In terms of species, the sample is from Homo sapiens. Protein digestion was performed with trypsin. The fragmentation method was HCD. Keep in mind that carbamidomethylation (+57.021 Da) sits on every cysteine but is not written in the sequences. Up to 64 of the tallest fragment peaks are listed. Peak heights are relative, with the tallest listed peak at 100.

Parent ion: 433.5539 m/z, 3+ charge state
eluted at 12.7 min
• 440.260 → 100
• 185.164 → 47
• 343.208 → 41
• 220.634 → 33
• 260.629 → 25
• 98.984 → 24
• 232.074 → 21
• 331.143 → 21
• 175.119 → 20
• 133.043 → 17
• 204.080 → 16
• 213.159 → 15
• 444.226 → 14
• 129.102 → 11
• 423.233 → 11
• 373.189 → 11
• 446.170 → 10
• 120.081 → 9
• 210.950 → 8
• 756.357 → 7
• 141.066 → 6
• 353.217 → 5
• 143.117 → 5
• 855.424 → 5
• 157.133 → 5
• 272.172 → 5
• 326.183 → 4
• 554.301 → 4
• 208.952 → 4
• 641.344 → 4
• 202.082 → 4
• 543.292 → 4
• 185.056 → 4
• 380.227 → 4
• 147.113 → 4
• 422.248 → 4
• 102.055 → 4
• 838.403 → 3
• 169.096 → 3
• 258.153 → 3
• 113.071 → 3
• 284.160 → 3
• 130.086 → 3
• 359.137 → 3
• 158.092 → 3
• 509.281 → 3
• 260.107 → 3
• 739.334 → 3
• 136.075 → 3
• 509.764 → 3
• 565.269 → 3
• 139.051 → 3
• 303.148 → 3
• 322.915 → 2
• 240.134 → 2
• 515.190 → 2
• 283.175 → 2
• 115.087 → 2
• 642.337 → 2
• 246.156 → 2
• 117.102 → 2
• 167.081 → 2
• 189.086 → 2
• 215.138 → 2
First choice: LVCAVDSNPPAR, very likely
Mods: only the fixed ones | Mass error: -3.8 ppm | Order not shown by the fragments: L1-V2, D6-S7
Explained peaks:
* 440.260 = y4
* 185.164 = a2
* 343.208 = y3
* 220.634 = y4²⁺
* 232.074 = CA internal
* 331.143 = VCA internal
* 175.119 = y1
* 133.043 = immonium C(cam)
* 204.080 = CA-CO internal
* 213.159 = b2
* 444.226 = b4
* 423.233 = y4-NH3
* 373.189 = b3
* 446.170 = CAVD internal
* 756.357 = y7
* 855.424 = y8
* 326.183 = y3-NH3
* 554.301 = y5
* 202.082 = SN internal
* 543.292 = b5
* 422.248 = y4-H2O
* 838.403 = y8-NH3
* 169.096 = PA internal
* 158.092 = y1-NH3
* 260.107 = VC internal
* 739.334 = y7-NH3
* 246.156 = y2